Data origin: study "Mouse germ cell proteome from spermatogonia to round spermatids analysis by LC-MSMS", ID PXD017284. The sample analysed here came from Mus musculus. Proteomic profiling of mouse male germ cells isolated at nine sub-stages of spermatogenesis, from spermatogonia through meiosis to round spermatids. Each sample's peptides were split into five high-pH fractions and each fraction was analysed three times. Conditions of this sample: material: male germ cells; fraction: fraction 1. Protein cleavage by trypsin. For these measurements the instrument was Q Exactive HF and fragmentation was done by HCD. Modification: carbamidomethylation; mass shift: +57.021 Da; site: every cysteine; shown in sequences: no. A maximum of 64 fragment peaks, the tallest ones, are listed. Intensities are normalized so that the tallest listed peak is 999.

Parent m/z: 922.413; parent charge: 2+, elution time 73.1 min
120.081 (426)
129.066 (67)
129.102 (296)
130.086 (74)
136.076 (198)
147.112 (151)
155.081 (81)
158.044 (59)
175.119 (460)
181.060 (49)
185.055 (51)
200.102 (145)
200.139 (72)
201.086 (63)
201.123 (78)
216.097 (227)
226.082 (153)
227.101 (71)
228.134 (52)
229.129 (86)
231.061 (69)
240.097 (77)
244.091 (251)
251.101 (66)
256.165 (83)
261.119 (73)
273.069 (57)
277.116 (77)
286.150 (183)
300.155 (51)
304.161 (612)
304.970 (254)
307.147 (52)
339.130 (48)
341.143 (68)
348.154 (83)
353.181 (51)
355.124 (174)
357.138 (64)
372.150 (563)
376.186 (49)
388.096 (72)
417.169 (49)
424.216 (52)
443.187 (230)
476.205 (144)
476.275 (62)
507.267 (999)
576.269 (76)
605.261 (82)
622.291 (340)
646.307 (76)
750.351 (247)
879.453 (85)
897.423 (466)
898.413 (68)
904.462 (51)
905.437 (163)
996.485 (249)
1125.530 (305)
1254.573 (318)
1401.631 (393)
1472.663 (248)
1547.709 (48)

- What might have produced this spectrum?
  NEQAFEEVFQN(+0.98)ANFR - secure, 98%

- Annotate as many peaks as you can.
  120.081 Imm-F, 175.119 y1, 200.102 QA internal, 216.097 a2, 226.082 b2-H2O, 244.091 b2, 277.116 FE internal, 348.154 AFE internal, 355.124 b3-NH3, 372.150 b3, 376.186 EVF internal, 443.187 b4, 507.267 y4, 605.261 y5-NH3, 622.291 y5, 750.351 y6, 897.423 y7, 996.485 y8, 1125.530 y9, 1254.573 y10, 1401.631 y11, 1472.663 y12

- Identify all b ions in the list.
  b2, b3 and b4.